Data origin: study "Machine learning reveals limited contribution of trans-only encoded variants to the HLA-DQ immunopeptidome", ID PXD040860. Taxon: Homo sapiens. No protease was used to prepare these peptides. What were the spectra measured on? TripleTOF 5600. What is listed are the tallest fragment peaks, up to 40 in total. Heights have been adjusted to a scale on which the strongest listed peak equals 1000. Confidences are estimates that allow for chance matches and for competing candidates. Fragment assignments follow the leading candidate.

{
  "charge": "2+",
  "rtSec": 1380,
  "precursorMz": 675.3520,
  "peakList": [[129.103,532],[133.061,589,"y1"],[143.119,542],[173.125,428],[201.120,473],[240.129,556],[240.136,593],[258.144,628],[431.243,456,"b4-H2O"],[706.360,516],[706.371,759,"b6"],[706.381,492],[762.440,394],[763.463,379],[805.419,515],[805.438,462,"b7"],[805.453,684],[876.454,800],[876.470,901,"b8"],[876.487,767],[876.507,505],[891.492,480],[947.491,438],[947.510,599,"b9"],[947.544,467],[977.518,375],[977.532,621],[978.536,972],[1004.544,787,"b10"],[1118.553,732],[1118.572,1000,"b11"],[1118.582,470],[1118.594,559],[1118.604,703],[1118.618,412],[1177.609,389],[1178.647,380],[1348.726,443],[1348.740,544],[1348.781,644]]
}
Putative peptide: TPLHWAVAAGNVN
How sure: 0.99
Modified residues: none | Monoisotopic mass: 1348.6888 Da | Error: +0.5 ppm | Source protein: Palmitoyltransferase ZDHHC13 (ZDHHC13, Q8IUH4) | Protein's organism: Homo sapiens | Precursor neutral mass: 1348.689 Da